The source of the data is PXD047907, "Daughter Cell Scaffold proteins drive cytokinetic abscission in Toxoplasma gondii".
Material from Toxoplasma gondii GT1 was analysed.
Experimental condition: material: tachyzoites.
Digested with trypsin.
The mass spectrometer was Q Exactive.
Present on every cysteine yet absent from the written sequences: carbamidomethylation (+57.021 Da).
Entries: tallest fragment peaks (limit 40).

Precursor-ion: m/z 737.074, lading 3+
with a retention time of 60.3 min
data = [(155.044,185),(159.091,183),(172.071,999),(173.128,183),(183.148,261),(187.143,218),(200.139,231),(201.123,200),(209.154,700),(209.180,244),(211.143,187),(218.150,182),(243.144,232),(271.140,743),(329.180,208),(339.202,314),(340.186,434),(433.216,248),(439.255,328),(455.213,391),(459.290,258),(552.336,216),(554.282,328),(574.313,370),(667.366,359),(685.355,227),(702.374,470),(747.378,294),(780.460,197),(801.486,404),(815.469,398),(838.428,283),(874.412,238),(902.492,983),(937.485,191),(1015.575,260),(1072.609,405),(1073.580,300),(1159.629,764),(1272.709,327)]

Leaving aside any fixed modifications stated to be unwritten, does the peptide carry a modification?
The answer is no.

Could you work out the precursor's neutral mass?
A neutral mass of 2208.200 Da follows from (m/z − 1.00728) × 3.

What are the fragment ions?
218.150: y2 +AK
459.290: y4 +LQ
574.313: y5 +D
702.374: y6 +Q
815.469: y7 +L
902.492: y8 +S
1015.575: y9 +I
1072.609: y10 +G
1159.629: y11 +S
1272.709: y12 +I
172.071: b2 +GN
271.140: b3 +V
838.428: b8
937.485: b9 +V
200.139: y2-H2O
201.123: y2-NH3
329.180: y3-NH3
685.355: y6-NH3
155.044: b2-NH3
243.144: a3
183.148: internal-PL-CO
211.143: internal-PL
340.186: internal-PLE
439.255: internal-IDPL
455.213: internal-DPLE
552.336: internal-PLEVI

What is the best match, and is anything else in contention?
GNVIDPLEVISGISLQDLQAK (very high)